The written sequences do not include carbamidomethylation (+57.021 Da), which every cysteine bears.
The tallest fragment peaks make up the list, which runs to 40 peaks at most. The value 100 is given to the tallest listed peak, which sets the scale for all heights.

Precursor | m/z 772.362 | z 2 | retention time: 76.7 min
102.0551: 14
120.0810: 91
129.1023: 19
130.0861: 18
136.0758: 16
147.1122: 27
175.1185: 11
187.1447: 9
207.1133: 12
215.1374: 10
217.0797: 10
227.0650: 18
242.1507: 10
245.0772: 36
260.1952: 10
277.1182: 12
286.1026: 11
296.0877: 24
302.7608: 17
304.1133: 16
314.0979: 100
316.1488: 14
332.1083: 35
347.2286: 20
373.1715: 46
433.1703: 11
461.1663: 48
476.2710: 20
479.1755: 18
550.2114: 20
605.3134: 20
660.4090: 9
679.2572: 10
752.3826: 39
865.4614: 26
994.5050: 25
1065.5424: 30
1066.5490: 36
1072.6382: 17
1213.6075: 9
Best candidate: (fo)-SESFAELFEESLK
Confidence in the match: fairly confident, 90%
Modifications: formylation on the N-terminus; Elemental formula: C69H102N14O26; Theoretical neutral mass: 1542.7090 Da; Intensity explained: 76%; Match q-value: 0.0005
Fragment matches:
102.0551,imm. E
120.0810,imm. F
129.1023,y1-18
130.0861,y1-17
147.1122,y1
217.0797,a2
227.0650,b2-18
245.0772,b2
260.1952,y2
277.1182,internal FE
304.1133,a3
314.0979,b3-18
332.1083,b3
347.2286,y3
461.1663,b4-18
476.2710,y4
479.1755,b4
550.2114,b5
605.3134,y5
679.2572,b6
752.3826,y6
865.4614,y7
994.5050,y8
1065.5424,y9
1066.5490,y9 isotope

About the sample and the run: Protease: trypsin.